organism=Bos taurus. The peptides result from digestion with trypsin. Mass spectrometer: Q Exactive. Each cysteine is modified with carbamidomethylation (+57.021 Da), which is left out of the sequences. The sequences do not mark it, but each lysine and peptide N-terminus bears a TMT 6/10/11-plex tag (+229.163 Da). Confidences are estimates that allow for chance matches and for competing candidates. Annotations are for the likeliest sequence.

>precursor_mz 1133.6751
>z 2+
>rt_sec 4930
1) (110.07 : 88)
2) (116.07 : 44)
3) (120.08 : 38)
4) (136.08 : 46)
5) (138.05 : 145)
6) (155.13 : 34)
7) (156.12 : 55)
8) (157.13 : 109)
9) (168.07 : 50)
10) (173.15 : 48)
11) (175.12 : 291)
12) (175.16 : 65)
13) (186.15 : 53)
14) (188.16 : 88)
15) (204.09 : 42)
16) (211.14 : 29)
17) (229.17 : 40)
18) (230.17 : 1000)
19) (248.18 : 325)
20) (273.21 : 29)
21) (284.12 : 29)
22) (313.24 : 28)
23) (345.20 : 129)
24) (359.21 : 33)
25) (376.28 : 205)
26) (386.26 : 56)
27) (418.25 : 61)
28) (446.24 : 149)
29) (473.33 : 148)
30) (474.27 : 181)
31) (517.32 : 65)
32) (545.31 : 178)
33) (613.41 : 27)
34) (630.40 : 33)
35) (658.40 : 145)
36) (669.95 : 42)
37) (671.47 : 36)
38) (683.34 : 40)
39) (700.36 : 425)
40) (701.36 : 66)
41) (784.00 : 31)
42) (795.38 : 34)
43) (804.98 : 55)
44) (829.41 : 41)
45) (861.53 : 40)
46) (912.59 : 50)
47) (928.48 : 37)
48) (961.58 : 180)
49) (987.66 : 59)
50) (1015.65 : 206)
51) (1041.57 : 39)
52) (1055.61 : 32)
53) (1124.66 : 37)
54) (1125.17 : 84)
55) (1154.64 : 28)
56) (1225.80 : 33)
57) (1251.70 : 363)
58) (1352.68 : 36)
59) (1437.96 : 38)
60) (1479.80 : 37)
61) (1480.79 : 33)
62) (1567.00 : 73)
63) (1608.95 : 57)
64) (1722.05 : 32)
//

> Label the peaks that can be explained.
175.12 [y1], 211.14 [PL internal], 230.17 [tag ion], 284.12 [PEG internal], 345.20 [b1], 418.25 [a2], 446.24 [b2], 474.27 [y4], 517.32 [a3], 545.31 [b3], 630.40 [a4], 658.40 [b4], 669.95 [b8²⁺], 671.47 [TVIK internal], 683.34 [y6-NH3], 700.36 [y6], 784.00 [b10²⁺], 804.98 [y12²⁺], 829.41 [y7], 861.53 [y13²⁺], 928.48 [y8], 961.58 [y15²⁺], 987.66 [a5], 1015.65 [b5], 1041.57 [y9], 1124.66 [p-H2O²⁺], 1125.17 [p-NH3²⁺], 1154.64 [y10], 1225.80 [b7], 1251.70 [y11], 1437.96 [b9], 1567.00 [b10], 1608.95 [y12], 1722.05 [y13]

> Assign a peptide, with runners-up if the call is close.
DTVIKPLLVEPEGIER
Estimated confidence: 99%

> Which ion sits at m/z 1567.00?
The peak at m/z 1567.00 is the ion b10, which here means the first 10 residues (DTVIKPLLVE), charge 1+.

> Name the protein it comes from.
Pregnancy zone protein (LOC506828, F1MJK3), residues 912 to 927.

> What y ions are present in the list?
y1, y4, y6, y7, y8, y9, y10, y11, y12, y13 and y15.

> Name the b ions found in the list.
b1, b2, b3, b4, b5, b7, b8, b9 and b10.